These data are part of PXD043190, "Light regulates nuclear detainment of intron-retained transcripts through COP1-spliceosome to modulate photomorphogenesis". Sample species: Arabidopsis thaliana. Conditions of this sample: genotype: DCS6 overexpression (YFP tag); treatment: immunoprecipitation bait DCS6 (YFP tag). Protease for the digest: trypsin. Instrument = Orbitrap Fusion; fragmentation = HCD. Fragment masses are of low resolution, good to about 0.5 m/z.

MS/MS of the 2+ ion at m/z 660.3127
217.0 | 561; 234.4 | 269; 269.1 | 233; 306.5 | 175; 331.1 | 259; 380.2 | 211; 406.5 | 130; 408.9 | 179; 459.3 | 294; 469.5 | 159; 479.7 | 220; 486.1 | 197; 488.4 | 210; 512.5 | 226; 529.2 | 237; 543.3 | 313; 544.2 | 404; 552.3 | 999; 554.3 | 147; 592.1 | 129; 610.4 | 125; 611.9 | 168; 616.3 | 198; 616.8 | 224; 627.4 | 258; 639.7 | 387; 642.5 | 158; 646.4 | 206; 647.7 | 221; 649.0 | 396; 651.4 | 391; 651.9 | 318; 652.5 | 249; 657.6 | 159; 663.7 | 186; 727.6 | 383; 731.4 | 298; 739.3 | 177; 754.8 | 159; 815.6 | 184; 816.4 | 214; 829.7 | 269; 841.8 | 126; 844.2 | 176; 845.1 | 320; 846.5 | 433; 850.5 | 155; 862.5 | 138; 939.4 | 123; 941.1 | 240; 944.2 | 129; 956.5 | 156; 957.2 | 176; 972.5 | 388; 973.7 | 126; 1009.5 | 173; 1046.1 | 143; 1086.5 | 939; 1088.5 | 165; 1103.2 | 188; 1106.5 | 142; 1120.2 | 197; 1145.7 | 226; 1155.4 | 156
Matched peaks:
- 217.0: b2
- 459.3: y4-NH3
- 552.3: y9^2+
- 616.8: y10^2+
- 651.4: parent-H2O^2+
- 731.4: y6
- 816.4: a7
- 846.5: y7
- 956.5: y8-H2O
- 972.5: b8
- 1086.5: b9
- 1155.4: b10-H2O
Peptide: SEEQDRVQNSK
Match probability: 0.99
Other contenders: none found
Formula: C51H86N18O23
Monoisotopic mass: 1318.6113 Da
Backbone bonds with an ion: 6 of 10
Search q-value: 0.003
Neutral mass: 1318.611 Da
Cleavage: one end was not made by the enzyme
Residues whose order the peaks leave open: E3-Q4, R6-Q8, S10-K11